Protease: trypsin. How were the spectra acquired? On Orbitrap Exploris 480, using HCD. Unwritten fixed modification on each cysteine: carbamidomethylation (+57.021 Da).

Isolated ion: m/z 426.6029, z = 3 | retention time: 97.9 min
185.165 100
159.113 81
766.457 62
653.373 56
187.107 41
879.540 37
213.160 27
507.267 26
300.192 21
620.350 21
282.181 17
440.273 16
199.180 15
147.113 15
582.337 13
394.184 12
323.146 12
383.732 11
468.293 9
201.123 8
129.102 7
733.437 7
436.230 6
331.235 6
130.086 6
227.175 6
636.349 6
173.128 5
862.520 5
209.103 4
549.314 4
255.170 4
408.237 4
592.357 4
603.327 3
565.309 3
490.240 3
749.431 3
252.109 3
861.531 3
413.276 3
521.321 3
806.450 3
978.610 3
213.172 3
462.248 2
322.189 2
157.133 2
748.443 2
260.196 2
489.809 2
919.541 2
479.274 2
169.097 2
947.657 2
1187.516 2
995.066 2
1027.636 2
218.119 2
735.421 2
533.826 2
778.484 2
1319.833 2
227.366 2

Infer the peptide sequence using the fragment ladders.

In neutral form, the 3+ precursor at m/z 426.6029 has a mass of 1276.787 Da.

y series, reading in from the C-terminus, initial value water plus a proton (19.018):
y1 147.113: +128.095 = K
y2 260.196: +113.083 = L/I
y3 331.235: +71.039 = A
y4 468.293: +137.058 = H
y5 582.337: +114.044 = N
y6 653.373: +71.036 = A
y7 766.457: +113.084 = L/I
y8 879.540: +113.083 = L/I
y9 978.610: +99.070 = V
Between the last y ion and the whole peptide (MH+): 299.18 = unidentified residues

b series (read from the N-terminus; start 1.007, a proton):
b2 213.160: +212.153 = tentatively L/I + V, order unknown
b3 300.192: +87.032 = S

Result: [212.153]SVLLANHALK, incomplete where a mass is shown. Any L could be I.

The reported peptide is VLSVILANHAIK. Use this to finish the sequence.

212.153: VL, 212.152 by calculation
The whole peptide comes to 1276.787 Da, against 1276.787 measured.

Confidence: 0.99
Annotated peaks:
129.10	y1-H2O
130.09	y1-NH3
147.11	y1
159.11	internal SV-CO
169.10	internal SV-H2O
173.13	internal LS-CO
185.17	a2
187.11	internal SV
199.18	internal IL-CO
201.12	internal LS
209.10	internal HA
213.16	b2
227.18	internal IL
252.11	internal NH
260.20	y2
282.18	b3-H2O
300.19	b3
322.19	internal HAI
323.15	internal ANH
331.24	y3
383.73	y7++
394.18	internal ANHA
413.28	internal LSVI
436.23	internal LANH
440.27	y8++
468.29	y4
489.81	y9++
565.31	y5-NH3
582.34	y5
636.35	y6-NH3
653.37	y6
749.43	y7-NH3
766.46	y7
862.52	y8-NH3
879.54	y8
978.61	y9